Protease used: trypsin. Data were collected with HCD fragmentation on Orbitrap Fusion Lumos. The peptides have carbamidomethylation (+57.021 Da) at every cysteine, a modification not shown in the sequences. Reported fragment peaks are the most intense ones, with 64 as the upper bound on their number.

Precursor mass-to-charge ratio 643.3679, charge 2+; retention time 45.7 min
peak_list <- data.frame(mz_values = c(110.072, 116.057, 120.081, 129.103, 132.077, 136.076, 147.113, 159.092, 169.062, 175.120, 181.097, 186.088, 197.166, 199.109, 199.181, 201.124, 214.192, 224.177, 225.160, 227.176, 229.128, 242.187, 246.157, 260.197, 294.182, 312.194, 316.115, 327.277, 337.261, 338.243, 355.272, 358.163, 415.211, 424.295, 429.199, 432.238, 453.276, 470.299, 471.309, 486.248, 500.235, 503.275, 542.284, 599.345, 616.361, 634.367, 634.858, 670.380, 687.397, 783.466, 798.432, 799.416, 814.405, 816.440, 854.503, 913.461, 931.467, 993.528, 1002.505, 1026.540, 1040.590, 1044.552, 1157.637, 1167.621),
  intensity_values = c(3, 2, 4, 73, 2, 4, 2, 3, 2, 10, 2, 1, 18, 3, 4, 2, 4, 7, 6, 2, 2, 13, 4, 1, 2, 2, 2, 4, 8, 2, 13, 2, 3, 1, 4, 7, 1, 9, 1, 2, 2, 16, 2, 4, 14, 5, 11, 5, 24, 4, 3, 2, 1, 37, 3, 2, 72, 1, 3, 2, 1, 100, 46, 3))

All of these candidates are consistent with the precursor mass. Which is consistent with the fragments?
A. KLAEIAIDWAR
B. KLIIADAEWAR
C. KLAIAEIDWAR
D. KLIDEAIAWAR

D. The counts of b and y ions that match are 8 for A, 10 for B, 8 for C and 18 for D.

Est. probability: 99%
Peak identities: 1044.552 -> y9 | 931.467 -> y8 | 1157.637 -> y10 | 816.440 -> y7 | 687.397 -> y6 | 503.275 -> y4 | 616.361 -> y5 | 242.187 -> b2 | 355.272 -> b3 | 634.858 -> p-17^2+ | 175.120 -> y1 | 470.299 -> b4 | 337.261 -> b3-18 | 224.177 -> b2-18 | 432.238 -> y3 | 225.160 -> b2-17 | 670.380 -> b6 | 634.367 -> p-18^2+ | 327.277 -> a3 | 246.157 -> y2 | 214.192 -> a2 | 599.345 -> b5 | 783.466 -> b7 | 199.181 -> internal-LI-28 | 429.199 -> internal-IDEA | 854.503 -> b8 | 159.092 -> imm. W | 798.432 -> y7-18 | 415.211 -> y3-17 | 338.243 -> b3-17 | 486.248 -> y4-17 | 316.115 -> internal-DEA | 1026.540 -> y9-18 | 358.163 -> internal-IDE | 229.128 -> y2-17 | 227.176 -> internal-LI | 799.416 -> y7-17 | 913.461 -> y8-18 | 453.276 -> b4-17 | 1040.590 -> b9